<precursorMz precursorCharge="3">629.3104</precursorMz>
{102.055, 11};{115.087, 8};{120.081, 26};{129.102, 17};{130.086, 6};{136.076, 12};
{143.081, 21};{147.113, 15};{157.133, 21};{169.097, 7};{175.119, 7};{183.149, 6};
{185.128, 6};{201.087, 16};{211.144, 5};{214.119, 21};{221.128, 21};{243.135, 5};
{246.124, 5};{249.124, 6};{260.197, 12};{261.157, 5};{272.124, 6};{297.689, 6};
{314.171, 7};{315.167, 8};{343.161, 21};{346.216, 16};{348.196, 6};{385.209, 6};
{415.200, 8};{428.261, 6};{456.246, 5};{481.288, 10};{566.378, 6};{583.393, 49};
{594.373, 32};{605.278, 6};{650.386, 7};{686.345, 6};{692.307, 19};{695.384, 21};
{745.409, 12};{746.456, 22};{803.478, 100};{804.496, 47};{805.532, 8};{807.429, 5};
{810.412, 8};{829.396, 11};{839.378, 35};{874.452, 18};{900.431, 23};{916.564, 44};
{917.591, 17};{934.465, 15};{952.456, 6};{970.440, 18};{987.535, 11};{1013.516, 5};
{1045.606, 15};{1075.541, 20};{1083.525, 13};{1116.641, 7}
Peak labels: imm E = 102.055, imm F = 120.081, y1-H2O = 129.102, y1-NH3 = 130.086, y1 = 147.113, a2 = 221.128, b2 = 249.124, y2 = 260.197, y5 = 605.278, y6 = 692.307, y7 = 839.378, b8 = 934.465, y8 = 952.456
Putative peptide: TFNKISNEIFSDDDLK, probability 45%; TFNKLSNEIFSDDDLK, probability 45%
Neutral mass: 1884.909 Da
Another precursor seems to contribute: AAAELGYPVIVR (2+, m/z 629.86): b2 = 143.081, y1 = 175.119, b3 = 214.119, b4 = 343.161, b5 = 456.246, y5 = 583.393, y6 = 746.456, y7 = 803.478, y8 = 916.564, y9 = 1045.606, y10 = 1116.641

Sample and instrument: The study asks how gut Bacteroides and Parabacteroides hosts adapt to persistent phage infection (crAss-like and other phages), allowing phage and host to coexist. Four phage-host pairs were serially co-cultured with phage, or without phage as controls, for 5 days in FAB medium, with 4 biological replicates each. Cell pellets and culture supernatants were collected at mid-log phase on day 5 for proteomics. Proteolysis was carried out with trypsin. Acquired on Orbitrap Exploris 480 with HCD.